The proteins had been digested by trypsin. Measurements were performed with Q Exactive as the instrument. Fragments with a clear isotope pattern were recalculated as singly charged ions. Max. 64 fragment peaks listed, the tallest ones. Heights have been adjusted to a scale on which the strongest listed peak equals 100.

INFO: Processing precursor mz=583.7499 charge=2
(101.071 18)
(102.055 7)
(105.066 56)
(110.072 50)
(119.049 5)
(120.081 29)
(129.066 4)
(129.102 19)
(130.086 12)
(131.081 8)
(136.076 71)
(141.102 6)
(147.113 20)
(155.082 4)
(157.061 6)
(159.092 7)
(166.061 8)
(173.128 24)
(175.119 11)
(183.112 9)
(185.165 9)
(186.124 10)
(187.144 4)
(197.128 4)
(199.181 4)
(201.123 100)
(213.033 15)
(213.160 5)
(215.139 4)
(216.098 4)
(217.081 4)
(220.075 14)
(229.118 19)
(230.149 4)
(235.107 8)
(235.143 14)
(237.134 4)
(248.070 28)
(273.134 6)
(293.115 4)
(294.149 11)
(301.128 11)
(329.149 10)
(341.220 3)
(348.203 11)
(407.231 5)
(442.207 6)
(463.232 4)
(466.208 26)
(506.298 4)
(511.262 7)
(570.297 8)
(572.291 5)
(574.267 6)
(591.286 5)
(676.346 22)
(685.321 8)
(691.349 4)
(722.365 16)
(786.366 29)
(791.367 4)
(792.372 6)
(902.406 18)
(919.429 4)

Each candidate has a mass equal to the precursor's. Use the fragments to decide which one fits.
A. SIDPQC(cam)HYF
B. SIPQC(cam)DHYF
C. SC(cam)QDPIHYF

SC(cam)QDPIHYF, candidate C. How many b and y ions match? 3 for A, 3 for B and 6 for C.

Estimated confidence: almost certain
Matched peaks: Imm-Q at 101.071, Imm-H at 110.072, Imm-F at 120.081, Imm-Y at 136.076, a2 at 220.075, b2 at 248.070, y2 at 329.149, int PIH at 348.203, int DPIH at 463.232, y3 at 466.208, int PIHY at 511.262, y5 at 676.346, y6 at 791.367, y7-NH3 at 902.406, y7 at 919.429